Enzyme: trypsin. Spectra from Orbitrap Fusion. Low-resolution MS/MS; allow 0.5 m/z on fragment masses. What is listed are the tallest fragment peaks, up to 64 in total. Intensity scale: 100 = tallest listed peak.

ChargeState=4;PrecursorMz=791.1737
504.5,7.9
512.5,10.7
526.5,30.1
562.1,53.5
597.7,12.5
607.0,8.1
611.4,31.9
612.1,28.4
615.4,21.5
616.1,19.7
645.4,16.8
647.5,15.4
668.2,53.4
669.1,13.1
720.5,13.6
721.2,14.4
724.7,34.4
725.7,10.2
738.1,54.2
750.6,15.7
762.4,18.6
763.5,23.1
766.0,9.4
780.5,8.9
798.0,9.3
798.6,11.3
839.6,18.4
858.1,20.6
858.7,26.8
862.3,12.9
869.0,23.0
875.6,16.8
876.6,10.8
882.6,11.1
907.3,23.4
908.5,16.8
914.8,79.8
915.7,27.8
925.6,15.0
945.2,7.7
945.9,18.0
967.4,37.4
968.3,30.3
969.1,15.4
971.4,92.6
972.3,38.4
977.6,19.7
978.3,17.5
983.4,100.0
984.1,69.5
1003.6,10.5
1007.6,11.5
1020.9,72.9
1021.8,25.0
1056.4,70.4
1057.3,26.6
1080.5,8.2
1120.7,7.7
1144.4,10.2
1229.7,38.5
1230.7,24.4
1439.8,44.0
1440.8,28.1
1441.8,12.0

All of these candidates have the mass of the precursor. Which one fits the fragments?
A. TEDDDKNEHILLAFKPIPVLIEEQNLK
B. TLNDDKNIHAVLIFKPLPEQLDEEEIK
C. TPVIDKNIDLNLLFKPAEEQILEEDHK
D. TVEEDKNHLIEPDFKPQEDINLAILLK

TLNDDKNIHAVLIFKPLPEQLDEEEIK, listed as B. How many b and y ions match? 8 for A, 34 for B, 9 for C and 5 for D.

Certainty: high, 99%
Peak labels:
mz,ion
647.5,y5
762.4,y6
875.6,y7
1003.6,y8
1229.7,y10
615.4,y10(2+)
1439.8,y12
858.1,y14(2+)
914.8,y15(2+)
971.4,y16(2+)
1020.9,y17(2+)
1056.4,y18(2+)
945.2,y24(3+)
983.4,y25(3+)
526.5,b9(2+)
562.1,b10(2+)
611.4,b11(2+)
668.2,b12(2+)
724.7,b13(2+)
798.0,b14(2+)
862.3,b15(2+)
967.4,b17(2+)
645.4,b17(3+)
1080.5,b19(2+)
1144.4,b20(2+)
763.5,b20(3+)
720.5,y12(2+) or b19(3+)
876.6,y7+i
1230.7,y10+i
1440.8,y12+i